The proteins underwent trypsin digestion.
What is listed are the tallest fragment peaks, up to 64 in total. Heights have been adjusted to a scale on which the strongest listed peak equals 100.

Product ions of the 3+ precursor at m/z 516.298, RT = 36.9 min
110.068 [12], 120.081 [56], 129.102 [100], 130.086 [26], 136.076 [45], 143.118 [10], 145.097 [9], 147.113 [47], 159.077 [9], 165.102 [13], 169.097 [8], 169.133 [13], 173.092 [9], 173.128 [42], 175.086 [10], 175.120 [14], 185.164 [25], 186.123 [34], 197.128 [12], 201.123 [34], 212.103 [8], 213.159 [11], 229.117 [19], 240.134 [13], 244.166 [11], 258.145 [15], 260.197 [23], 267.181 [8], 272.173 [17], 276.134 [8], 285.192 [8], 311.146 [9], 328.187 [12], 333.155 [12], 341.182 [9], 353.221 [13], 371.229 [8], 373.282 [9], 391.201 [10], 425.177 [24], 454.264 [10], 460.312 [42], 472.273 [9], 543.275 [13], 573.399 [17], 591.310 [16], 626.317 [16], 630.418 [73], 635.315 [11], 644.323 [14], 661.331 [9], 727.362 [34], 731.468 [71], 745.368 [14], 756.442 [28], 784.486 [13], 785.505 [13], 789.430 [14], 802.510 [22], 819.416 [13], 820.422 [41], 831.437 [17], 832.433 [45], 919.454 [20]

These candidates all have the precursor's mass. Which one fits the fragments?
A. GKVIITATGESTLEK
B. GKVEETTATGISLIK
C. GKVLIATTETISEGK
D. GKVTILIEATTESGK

B, that is, GKVEETTATGISLIK.

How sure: very likely
Ions assigned:
147.113	y1
260.197	y2
373.282	y3
460.312	y4
573.399	y5
630.418	y6
731.468	y7
802.510	y8
186.123	b2
285.192	b3
543.275	b5
644.323	b6
745.368	b7
129.102	y1-18
130.086	y1-17
784.486	y8-18
169.097	b2-17
267.181	b3-18
626.317	b6-18
727.362	b7-18
240.134	GIS-18 internal
258.145	GIS internal
371.229	GISL internal